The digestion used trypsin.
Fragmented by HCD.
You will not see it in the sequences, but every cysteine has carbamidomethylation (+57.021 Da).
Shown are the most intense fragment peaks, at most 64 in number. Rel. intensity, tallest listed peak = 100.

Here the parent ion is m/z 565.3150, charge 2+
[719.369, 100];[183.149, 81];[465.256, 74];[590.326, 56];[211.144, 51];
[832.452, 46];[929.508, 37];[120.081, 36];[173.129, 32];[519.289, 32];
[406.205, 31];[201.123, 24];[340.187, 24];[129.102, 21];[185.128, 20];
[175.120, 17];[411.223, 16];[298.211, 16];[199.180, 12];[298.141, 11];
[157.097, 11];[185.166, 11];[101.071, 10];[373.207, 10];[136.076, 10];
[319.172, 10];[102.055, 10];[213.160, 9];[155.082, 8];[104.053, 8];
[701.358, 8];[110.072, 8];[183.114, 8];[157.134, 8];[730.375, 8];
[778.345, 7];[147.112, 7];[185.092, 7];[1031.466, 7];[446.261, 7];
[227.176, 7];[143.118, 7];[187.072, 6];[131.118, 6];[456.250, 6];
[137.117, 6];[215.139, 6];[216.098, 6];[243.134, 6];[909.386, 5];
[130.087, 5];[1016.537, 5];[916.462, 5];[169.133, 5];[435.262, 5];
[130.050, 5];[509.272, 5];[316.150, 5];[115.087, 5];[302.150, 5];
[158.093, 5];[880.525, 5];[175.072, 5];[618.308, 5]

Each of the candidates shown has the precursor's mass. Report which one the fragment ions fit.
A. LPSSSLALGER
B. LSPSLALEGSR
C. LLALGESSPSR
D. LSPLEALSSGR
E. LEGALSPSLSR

D, which is LSPLEALSSGR. Matched b and y ions stand at 5 for A, 8 for B, 4 for C, 11 for D and 3 for E.

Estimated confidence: secure, 99%
Matched peaks: E immonium at 102.055 | internal SP-28 at 157.097 | internal AL-28 at 157.134 | y1-17 at 158.093 | a2 at 173.129 | internal SS at 175.072 | y1 at 175.120 | b2-18 at 183.114 | internal PL-28 at 183.149 | internal SP at 185.092 | internal AL at 185.128 | b2 at 201.123 | internal PL at 211.144 | internal LE-28 at 215.139 | internal LE at 243.134 | y3-17 at 302.150 | y3 at 319.172 | internal PLE at 340.187 | y4 at 406.205 | internal PLEA at 411.223 | y9-18(2+) at 456.250 | y9(2+) at 465.256 | y5 at 519.289 | y6 at 590.326 | y7-18 at 701.358 | y7 at 719.369 | y8 at 832.452 | y9 at 929.508 | y10 at 1016.537